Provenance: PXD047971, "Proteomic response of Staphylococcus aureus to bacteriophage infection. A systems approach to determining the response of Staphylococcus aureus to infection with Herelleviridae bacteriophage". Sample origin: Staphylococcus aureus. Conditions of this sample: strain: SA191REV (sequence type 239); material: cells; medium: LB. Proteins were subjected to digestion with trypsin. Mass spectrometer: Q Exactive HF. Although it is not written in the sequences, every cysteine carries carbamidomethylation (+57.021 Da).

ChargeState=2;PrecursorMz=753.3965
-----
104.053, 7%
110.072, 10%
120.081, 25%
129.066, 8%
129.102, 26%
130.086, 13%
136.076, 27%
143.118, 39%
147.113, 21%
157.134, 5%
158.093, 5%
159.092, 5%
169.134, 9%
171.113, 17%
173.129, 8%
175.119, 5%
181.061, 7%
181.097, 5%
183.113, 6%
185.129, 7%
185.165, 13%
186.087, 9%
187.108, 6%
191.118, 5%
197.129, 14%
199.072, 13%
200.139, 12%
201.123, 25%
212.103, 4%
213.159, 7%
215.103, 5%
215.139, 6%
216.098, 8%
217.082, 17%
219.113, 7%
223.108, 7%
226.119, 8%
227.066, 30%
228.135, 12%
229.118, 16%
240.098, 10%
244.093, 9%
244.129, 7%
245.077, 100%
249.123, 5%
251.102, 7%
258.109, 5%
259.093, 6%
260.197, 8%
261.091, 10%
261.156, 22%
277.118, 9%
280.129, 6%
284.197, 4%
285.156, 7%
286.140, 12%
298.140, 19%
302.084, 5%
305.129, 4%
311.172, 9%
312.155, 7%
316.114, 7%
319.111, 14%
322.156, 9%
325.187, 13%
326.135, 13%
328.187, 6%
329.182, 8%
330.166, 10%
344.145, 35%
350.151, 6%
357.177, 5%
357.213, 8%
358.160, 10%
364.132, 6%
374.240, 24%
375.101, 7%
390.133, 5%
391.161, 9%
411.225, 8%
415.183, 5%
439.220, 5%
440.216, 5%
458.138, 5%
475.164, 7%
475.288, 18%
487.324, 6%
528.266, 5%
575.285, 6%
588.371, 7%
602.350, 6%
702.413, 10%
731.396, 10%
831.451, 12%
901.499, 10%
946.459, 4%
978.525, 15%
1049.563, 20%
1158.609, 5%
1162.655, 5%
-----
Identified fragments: 147.11 y1 +K, 260.20 y2 +I, 374.24 y3 +N, 475.29 y4 +T, 588.37 y5 +L, 702.41 y6 +N, 831.45 y7 +E, 978.53 y8 +F, 1049.56 y9 +A, 1162.66 y10 +I, 245.08 b2 +ED, 344.15 b3 +V, 528.27 b5 +IA, 129.10 y1-H2O, 130.09 y1-NH3, 357.21 y3-NH3, 227.07 b2-H2O, 326.14 b3-H2O, 439.22 b4-H2O, 217.08 a2, 284.20 int. VIA, 311.17 int. NLT-H2O, 328.19 int. DVI, 329.18 int. NLT, 357.18 int. ENL, 391.16 int. FEN, 120.08 Imm-F
Top hit: EDVIAFENLTNIK [very strong, 99%]
Elemental formula: C67H108N16O23 | Calculated monoisotopic mass: 1504.7773 Da | Mass error: +0.7 ppm | Measured neutral mass: 1504.778 Da | Order not shown by the fragments: E1-D2